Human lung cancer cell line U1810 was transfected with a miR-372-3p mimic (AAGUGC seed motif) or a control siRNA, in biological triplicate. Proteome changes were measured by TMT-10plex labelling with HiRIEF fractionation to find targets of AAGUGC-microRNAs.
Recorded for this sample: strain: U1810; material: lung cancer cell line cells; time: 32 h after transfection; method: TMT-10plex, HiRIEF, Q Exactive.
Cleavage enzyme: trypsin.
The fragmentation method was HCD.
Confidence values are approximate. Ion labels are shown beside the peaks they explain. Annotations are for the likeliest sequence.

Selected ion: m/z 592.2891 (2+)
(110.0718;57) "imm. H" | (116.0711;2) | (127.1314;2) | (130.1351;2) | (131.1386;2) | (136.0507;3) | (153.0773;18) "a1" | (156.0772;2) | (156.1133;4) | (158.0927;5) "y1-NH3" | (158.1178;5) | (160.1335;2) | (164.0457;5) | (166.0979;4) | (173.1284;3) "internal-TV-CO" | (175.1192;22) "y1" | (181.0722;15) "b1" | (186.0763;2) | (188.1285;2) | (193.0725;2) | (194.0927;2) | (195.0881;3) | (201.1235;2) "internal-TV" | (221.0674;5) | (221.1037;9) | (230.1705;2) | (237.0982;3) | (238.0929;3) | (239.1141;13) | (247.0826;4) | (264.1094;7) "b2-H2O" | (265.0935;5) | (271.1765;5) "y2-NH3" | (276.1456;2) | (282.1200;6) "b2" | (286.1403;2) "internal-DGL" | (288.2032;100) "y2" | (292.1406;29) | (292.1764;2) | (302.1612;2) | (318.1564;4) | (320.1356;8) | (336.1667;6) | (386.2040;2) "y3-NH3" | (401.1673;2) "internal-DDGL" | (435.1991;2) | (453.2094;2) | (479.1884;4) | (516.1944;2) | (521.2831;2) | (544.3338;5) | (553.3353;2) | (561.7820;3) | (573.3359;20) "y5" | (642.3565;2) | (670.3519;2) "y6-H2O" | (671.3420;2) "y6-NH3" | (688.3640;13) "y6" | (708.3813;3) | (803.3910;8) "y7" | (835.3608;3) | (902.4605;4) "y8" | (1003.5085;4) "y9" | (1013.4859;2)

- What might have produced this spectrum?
  (+43.01)-HTVDDGLDIR
Assignment confidence: 99%